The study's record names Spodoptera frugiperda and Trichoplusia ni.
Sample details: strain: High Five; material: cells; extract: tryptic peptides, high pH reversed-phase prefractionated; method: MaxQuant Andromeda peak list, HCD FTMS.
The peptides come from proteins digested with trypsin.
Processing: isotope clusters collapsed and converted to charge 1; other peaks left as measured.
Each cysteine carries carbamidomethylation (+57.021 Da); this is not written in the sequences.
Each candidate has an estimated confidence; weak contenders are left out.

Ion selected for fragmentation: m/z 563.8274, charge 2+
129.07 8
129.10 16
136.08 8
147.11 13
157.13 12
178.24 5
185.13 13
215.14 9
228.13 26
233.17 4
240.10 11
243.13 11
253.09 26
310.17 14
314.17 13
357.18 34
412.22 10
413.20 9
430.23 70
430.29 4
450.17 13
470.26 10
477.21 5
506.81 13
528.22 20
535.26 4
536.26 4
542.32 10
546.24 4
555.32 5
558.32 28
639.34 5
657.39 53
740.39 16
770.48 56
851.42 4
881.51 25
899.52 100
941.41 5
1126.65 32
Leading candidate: (+43.01)-AIEIVKPGEK
Probability: 85%
Alternative assignments: other - 15%
Modifications: carbamylation on the N-terminus | Formula: C50H87N13O16 | Calculated mass: 1125.6394 Da | Precursor error: +0.8 ppm | Share of listed intensity explained: 69% | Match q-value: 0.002
Peak assignments:
899.52 y8
430.23 y4
770.48 y7
657.39 y6
357.18 b3
1126.65 p
558.32 y5
228.13 b2
881.51 y8-H2O
129.10 y1-H2O
506.81 y9++
147.11 y1
243.13 int(IE)
470.26 b4
215.14 int(IE-CO)
555.32 p-NH3++